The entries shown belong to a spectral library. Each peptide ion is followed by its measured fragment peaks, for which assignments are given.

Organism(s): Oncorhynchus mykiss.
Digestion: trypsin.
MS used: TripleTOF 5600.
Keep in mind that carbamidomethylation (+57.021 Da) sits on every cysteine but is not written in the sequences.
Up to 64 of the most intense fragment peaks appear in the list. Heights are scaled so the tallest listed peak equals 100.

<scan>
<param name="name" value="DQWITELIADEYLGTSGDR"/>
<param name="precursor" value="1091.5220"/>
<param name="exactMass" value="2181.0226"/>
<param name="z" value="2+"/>
<mz>201.13 203.10 216.09 217.09 226.08 226.12 227.08 233.10 237.12 243.13 244.09 245.10 300.15 322.19 344.18 347.16 357.16 369.15 384.20 430.17 434.20 485.27 543.26 564.27 584.36 592.27 593.26 617.29 642.26 644.31 688.33 689.36 699.37 705.36 755.35 756.32 773.35 786.38 849.48 864.43 868.42 869.42 886.45 923.42 984.50 997.44 997.51 999.49 1112.50 1127.57 1183.52 1184.48 1184.61 1198.59 1296.58 1296.65 1297.54 1297.63 1298.59 1312.65 1351.71 1382.71 1409.69 1454.73</mz>
<I>6.4 6.4 6.5 6.4 10.7 6.4 12.9 8.7 6.4 7.0 82.6 12.8 15.1 8.5 8.5 8.7 10.7 8.7 8.5 51.0 8.5 6.4 8.5 8.5 8.7 15.2 8.5 8.6 6.5 10.7 8.5 8.5 10.7 15.1 12.8 11.1 13.0 6.4 8.7 8.5 13.0 17.2 7.8 6.5 6.4 21.8 6.4 8.5 13.8 6.5 100.0 7.7 7.2 6.4 15.1 12.9 16.6 44.6 6.5 6.4 6.5 7.0 49.1 10.7</I>
<ion>"" "" "a2" "" "b2-H2O" "" "" "" "" "" "b2" "" "IAD internal" "" "" "y3" "" "" "" "b3" "y4" "" "b4" "" "" "y6" "" "" "" "b5" "y7-NH3" "" "" "y7" "b6-H2O" "b6-NH3" "b6" "" "" "" "y8" "" "" "" "" "y9" "" "" "y10" "" "y11" "" "" "" "y12" "" "" "" "" "" "" "" "y13" ""</ion>
</scan>
Match confidence: 0.99

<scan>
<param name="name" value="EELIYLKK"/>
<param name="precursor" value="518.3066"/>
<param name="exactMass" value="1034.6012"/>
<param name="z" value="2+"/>
<mz>201.13 212.11 213.08 215.10 215.14 226.12 231.10 233.16 241.08 242.18 243.13 249.16 259.09 275.21 277.15 326.15 333.20 354.17 372.18 388.30 390.24 405.22 439.25 467.25 501.29 551.35 657.34 664.44 680.35 687.36 736.37 751.39 759.42 777.52 778.44 821.46 834.42 835.45 850.47 863.47 889.54 896.41 906.57 918.50 936.49 959.45 1017.60 1035.44 1061.53 1213.52 1349.66 1400.64</mz>
<I>13.1 6.6 6.6 6.6 13.3 9.8 56.4 19.8 16.6 13.3 16.4 29.8 16.4 38.0 18.9 16.6 13.1 49.1 33.3 26.6 16.4 16.4 13.1 19.8 23.5 100.0 9.8 33.4 13.1 9.8 16.4 9.8 19.8 76.7 16.4 26.4 10.0 12.1 9.8 6.7 16.4 9.8 13.1 6.6 20.0 6.6 83.8 12.5 6.6 3.3 3.3 3.5</I>
<ion>"" "" "" "" "" "" "a2" "" "b2-H2O" "" "EL internal" "" "b2" "y2" "" "" "" "b3-H2O" "b3" "y3" "LIY internal" "" "" "b4-H2O" "" "y4" "" "y5" "" "" "" "" "" "y6" "" "" "" "" "" "" "y7-NH3" "" "y7" "" "" "" "" "" "" "" "" ""</ion>
</scan>
Match confidence: 0.99

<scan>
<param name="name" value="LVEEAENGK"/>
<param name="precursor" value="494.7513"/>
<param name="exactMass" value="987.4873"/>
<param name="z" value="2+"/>
<mz>201.12 204.13 209.14 213.16 237.14 250.12 256.09 273.16 312.12 318.17 412.19 423.71 439.13 447.22 458.80 501.22 518.26 560.32 623.29 624.34 647.27 647.31 689.33 727.35 758.32 760.35 776.34 798.43 815.45 818.38 875.41 876.40 876.45 970.49 988.48 1139.43 1204.46</mz>
<I>2.3 4.5 5.8 7.8 3.3 2.2 2.2 3.3 4.5 3.4 3.3 3.3 3.3 5.6 4.5 4.5 12.3 4.5 3.3 3.3 4.8 18.2 12.3 3.3 7.8 5.6 100.0 2.2 2.2 4.5 22.5 4.5 1.2 3.3 16.1 1.1 1.2</I>
<ion>"" "y2" "" "b2" "" "" "" "" "" "y3" "" "" "" "y4" "" "" "y5" "" "" "" "" "y6" "" "" "y7-H2O" "" "y7" "" "" "" "y8" "" "" "" "" "" ""</ion>
</scan>
Match confidence: 0.99

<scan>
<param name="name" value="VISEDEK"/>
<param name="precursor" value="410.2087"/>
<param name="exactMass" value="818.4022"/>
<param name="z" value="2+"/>
<mz>213.16 217.08 245.07 258.14 260.11 276.15 332.11 333.19 391.18 432.26 461.15 504.27 505.26 520.22 560.32 589.24 607.25 633.30 634.30 702.33 705.34 720.34 801.40 1000.54</mz>
<I>7.3 2.5 1.9 5.6 1.2 5.5 3.5 1.1 4.9 1.2 1.8 1.5 1.3 2.3 3.0 1.3 100.0 1.3 3.6 1.7 2.7 16.9 1.7 1.4</I>
<ion>"b2" "" "ED internal" "y2-H2O" "" "y2" "SED internal" "" "y3" "" "SEDE internal" "" "" "y4" "" "y5-H2O" "y5" "" "" "y6-H2O" "" "y6" "" ""</ion>
</scan>
Match confidence: 0.99